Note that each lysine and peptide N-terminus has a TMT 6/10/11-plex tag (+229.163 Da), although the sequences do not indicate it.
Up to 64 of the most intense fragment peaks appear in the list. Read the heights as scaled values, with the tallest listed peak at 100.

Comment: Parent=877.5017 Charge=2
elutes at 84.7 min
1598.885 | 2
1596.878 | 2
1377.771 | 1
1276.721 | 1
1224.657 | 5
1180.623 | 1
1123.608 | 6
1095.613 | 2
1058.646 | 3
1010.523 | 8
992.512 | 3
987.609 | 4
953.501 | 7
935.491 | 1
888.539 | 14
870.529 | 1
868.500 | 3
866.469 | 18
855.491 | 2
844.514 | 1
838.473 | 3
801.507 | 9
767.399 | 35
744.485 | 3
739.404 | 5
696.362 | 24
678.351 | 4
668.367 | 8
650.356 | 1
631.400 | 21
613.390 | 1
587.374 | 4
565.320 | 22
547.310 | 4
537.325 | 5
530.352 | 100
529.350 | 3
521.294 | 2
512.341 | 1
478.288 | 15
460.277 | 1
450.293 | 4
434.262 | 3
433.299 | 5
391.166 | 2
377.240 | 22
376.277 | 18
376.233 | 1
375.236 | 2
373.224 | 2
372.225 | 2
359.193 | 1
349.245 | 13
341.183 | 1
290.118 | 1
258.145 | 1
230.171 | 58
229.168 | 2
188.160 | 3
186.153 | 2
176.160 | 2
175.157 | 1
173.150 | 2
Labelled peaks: 376.28 [y_1 +K], 433.30 [y_2 +G], 530.35 [y_3 +P], 631.40 [y_4 +T], 744.49 [y_5 +L], 801.51 [y_6 +G], 888.54 [y_7 +S], 987.61 [y_8 +V], 1058.65 [y_9 +A], 1276.72 [y_11 +SM], 1377.77 [y_12 +T], 377.24 [b_1 +F], 478.29 [b_2 +T], 565.32 [b_3 +S], 696.36 [b_4 +M], 767.40 [b_5 +A], 866.47 [b_6 +V], 953.50 [b_7 +S], 1010.52 [b_8 +G], 1123.61 [b_9 +L], 1224.66 [b_10 +T], 512.34 [y_3-H2O], 613.39 [y_4-H2O], 870.53 [y_7-H2O], 460.28 [b_2-H2O], 547.31 [b_3-H2O], 678.35 [b_4-H2O], 935.49 [b_7-H2O], 992.51 [b_8-H2O], 349.25 [a_1], 450.29 [a_2], 537.33 [a_3], 668.37 [a_4], 739.40 [a_5], 838.47 [a_6], 1095.61 [a_9], 868.50 [parent-H2O(2+)], 258.15 [int AVS], 290.12 [int SMA], 359.19 [int SGLT], 391.17 [int TSMA], 230.17 [tag ion]
Leading candidate: FTSMAVSGLTPGK
Est. probability: 99%
Other candidates: nothing close
Modified residues: only the fixed ones
Calculated monoisotopic mass: 1752.9850 Da
Mass error: +2.2 ppm
Matched intensity: 91%
Source protein: Bent, isoform F (bt, D1YSG0)
Protein's organism: Drosophila melanogaster
Residues whose order the peaks leave open: none

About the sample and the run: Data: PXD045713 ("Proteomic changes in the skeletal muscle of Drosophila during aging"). The sample under study is from Drosophila melanogaster. Sample conditions: run type: fraction series; strain: w1118; material: thorax (skeletal muscle), male; mixed conditions: age 1 week and 8 weeks; fraction: 14. Protein cleavage by trypsin. Instrument and fragmentation method: Orbitrap Fusion, HCD.